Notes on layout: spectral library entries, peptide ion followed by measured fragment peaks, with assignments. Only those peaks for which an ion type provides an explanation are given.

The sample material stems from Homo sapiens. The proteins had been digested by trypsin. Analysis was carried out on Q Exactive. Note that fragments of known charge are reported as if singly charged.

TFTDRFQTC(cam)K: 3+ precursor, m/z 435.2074
221.128 | 100 [a_2]
1055.495 | 78 [y_8]
120.081 | 73 [imm(F)]
129.102 | 46 [y_1-H2O]
133.043 | 30 [imm(C(cam))]
147.112 | 26 [y_1]
101.071 | 25 [imm(Q)]
130.086 | 23 [y_1-NH3]
1202.556 | 17 [y_9]
307.144 | 17 [y_2]
1184.564 | 7 [y_9-H2O]
249.123 | 6 [b_2]
420.211 | 6 [y_6++]
408.192 | 5 [y_3]
519.255 | 5 [y_8-H2O++]
477.724 | 4 [y_7++]
112.088 | 3 [imm(R-NH3)]
101.108 | 3 [imm(K)]
Confidence: near certain, 99%

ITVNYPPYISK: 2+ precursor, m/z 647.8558
704.398 | 100 [y_6]
147.113 | 25 [y_1]
187.144 | 25 [a_2]
129.103 | 22 [y_1-H2O]
197.129 | 20 [b_2-H2O]
214.118 | 19 [int VN]
215.139 | 18 [b_2]
234.145 | 14 [y_2]
130.086 | 13 [y_1-NH3]
201.123 | 12 [int TV]
867.462 | 12 [y_7]
607.340 | 12 [y_5]
315.165 | 12 [int TVN]
1080.561 | 12 [y_9]
173.128 | 6 [int TV-CO]
296.197 | 6 [b_3-H2O]
471.260 | 6 [int PPYI]
250.118 | 5 [int NY-CO]
428.246 | 5 [b_4]
136.076 | 5 [imm(Y)]
981.492 | 4 [y_8]
686.379 | 4 [y_6-H2O]
278.113 | 4 [int NY]
261.122 | 4 [int YP]
186.125 | 3 [int VN-CO]
216.135 | 3 [y_2-H2O]
Confidence: near certain, 99%

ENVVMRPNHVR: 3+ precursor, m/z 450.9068
1008.553 | 100 [y_8]
909.484 | 97 [y_7]
1107.620 | 43 [y_9]
175.119 | 35 [y_1]
622.344 | 19 [y_5]
110.072 | 17 [imm(H)]
226.081 | 15 [b_2-H2O]
102.055 | 13 [a_1]
611.332 | 9 [y_10++]
389.724 | 9 [y_6++]
496.266 | 8 [y_8-NH3++]
244.092 | 8 [b_2]
446.731 | 7 [y_7-NH3++]
288.149 | 7 [int MR]
112.087 | 4 [imm(R-NH3)]
602.824 | 3 [y_10-NH3++]
387.218 | 3 [int VMR]
325.150 | 3 [b_3-H2O]
104.053 | 2 [imm(M)]
Confidence: near certain, 99%